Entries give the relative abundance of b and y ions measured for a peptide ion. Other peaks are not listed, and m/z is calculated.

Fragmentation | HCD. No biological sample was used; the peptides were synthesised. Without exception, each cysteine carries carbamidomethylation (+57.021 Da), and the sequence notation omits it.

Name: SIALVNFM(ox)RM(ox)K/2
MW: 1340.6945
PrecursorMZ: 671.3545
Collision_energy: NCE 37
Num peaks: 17
147.113 4 y1
201.123 85 b2
272.160 100 b3
294.148 2 y2
385.245 15 b4
429.702 3 y6++
450.249 2 y3
479.236 4 y7++
484.313 2 b5
535.778 3 y8++
571.296 2 y9++
597.285 3 y4
744.353 4 y5
858.396 13 y6
957.464 8 y7
1070.549 2 y8
1141.586 4 y9

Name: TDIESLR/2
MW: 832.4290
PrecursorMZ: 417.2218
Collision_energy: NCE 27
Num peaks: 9
175.119 8 y1
217.082 47 b2
288.203 3 y2
309.184 8 y5++
330.166 6 b3
375.235 39 y3
504.278 87 y4
617.362 100 y5
732.389 33 y6

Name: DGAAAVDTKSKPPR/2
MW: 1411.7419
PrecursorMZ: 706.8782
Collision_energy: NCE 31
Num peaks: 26
173.056 17 b2
175.119 14 y1
244.093 57 b3
315.130 55 b4
369.224 97 y3
386.167 69 b5
407.251 9 y7++
464.764 8 y8++
485.235 29 b6
497.319 10 y4
514.298 30 y9++
549.817 36 y10++
584.352 38 y5
585.336 54 y11++
600.262 10 b7
620.854 16 y12++
649.365 73 y13++
701.310 9 b8
712.446 20 y6
813.494 62 y7
916.437 12 b10
928.521 100 y8
1027.589 74 y9
1044.532 41 b11
1098.627 45 y10
1169.664 19 y11

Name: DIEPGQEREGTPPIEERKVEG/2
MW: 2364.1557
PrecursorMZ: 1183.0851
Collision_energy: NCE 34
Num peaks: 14
229.118 8 b2
432.245 8 y4
588.346 20 y5
717.389 32 y6
798.921 20 y14++
967.466 12 b17++
1004.508 100 y18++
1031.514 4 b18++
1054.480 4 b9
1125.572 72 y20++
1145.569 12 b20++
1153.621 32 y10
1212.549 8 b11
1311.690 8 y12

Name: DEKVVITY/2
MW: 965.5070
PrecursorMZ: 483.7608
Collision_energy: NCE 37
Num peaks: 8
182.081 100 y1
245.077 6 b2
283.129 46 y2
373.172 15 b3
472.240 46 b4
571.309 33 b5
684.393 7 b6
785.440 1 b7

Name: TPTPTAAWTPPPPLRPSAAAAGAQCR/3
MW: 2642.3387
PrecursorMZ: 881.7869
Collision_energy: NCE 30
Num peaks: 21
175.119 3 y1
199.108 13 b2
300.155 6 b3
397.208 2 b4
498.256 2 b5
569.293 3 b6
640.330 4 b7
713.373 2 y14++
761.899 4 y15++
810.425 14 y16++
826.409 3 b8
858.952 100 y17++
909.476 38 y18++
927.457 5 b9
1002.515 28 y19++
1038.034 18 y20++
1059.500 3 y11
1073.552 8 y21++
1124.076 4 y22++
1172.603 22 y23++
1223.126 5 y24++

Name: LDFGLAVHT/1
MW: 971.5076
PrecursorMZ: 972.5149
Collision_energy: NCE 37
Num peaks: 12
229.118 14 b2
257.124 100 y2
356.193 10 y3
376.187 6 b3
427.230 6 y4
433.208 51 b4
540.314 1 y5
546.292 12 b5
597.336 2 y6
617.329 12 b6
716.398 1 b7
744.404 2 y7

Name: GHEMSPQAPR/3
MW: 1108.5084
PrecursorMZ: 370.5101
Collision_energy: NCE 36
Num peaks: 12
136.589 5 y2++
172.108 2 y3++
175.119 71 y1
195.088 89 b2
272.172 52 y2
284.664 8 y5++
324.130 100 b3
343.209 76 y3
455.171 15 b4
471.267 40 y4
542.203 30 b5
568.320 15 y5

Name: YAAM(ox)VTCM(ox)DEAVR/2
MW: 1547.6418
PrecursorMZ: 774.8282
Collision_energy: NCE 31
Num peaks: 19
175.119 32 y1
235.108 38 b2
274.187 7 y2
306.145 32 b3
345.224 12 y3
453.180 29 b4
474.267 19 y4
499.208 5 y8++
552.249 8 b5
589.294 13 y5
622.259 11 y10++
657.778 8 y11++
693.297 3 y12++
736.329 13 y6
896.360 32 y7
997.408 100 y8
1096.476 47 y9
1243.512 9 y10
1314.549 11 y11

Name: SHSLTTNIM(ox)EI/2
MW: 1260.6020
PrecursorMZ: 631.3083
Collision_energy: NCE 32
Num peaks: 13
132.102 20 y1
225.098 55 b2
312.130 19 b3
408.180 29 y3
425.214 7 b4
427.722 27 b8++
521.264 9 y4
526.262 20 b5
627.310 10 b6
741.353 100 b7
854.437 71 b8
1001.472 22 b9
1130.515 12 b10

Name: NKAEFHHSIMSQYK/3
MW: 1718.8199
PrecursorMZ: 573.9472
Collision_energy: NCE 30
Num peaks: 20
147.113 28 y1
243.145 13 b2
310.176 19 y2
314.182 8 b3
432.709 4 b7++
476.225 4 b8++
497.245 37 y8++
525.267 17 y4
565.774 27 y9++
639.308 14 y10++
641.803 4 b11++
656.307 20 y5
703.830 17 y11++
705.833 4 b12++
727.352 19 b6
739.348 100 y12++
769.391 19 y6
803.396 9 y13++
856.423 40 y7
993.482 21 y8

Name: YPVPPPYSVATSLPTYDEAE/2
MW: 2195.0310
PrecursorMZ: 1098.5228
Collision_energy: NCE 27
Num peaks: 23
148.060 5 y1
219.098 10 y2
261.123 7 b2
348.140 3 y3
360.192 9 b3
457.245 1 b4
463.167 6 y4
626.230 7 y5
814.413 5 b7
824.331 100 y7
901.445 4 b8
937.415 15 y8
1000.514 12 b9
1024.447 3 y9
1071.551 11 b10
1125.495 2 y10
1172.599 11 b11
1196.532 2 y11
1259.631 15 b12
1372.715 77 b13
1570.815 4 b15
1733.879 3 b16
1836.854 2 y17

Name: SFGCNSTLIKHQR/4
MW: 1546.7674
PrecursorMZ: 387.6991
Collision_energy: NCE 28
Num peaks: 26
175.119 23 y1
220.622 17 y3++
235.108 36 b2
265.505 3 y6+++
284.669 32 y4++
292.129 9 b3
299.187 2 y7+++
303.178 25 y2
328.198 2 y8+++
341.211 47 y5++
397.753 77 y6++
419.556 8 y10+++
438.563 3 y11+++
440.236 100 y3
448.277 68 y7++
452.160 5 b4
487.586 2 y12+++
491.793 40 y8++
548.815 53 y9++
566.203 5 b5
568.331 85 y4
628.830 6 y10++
657.341 10 y11++
681.415 43 y5
794.500 9 y6
895.547 3 y7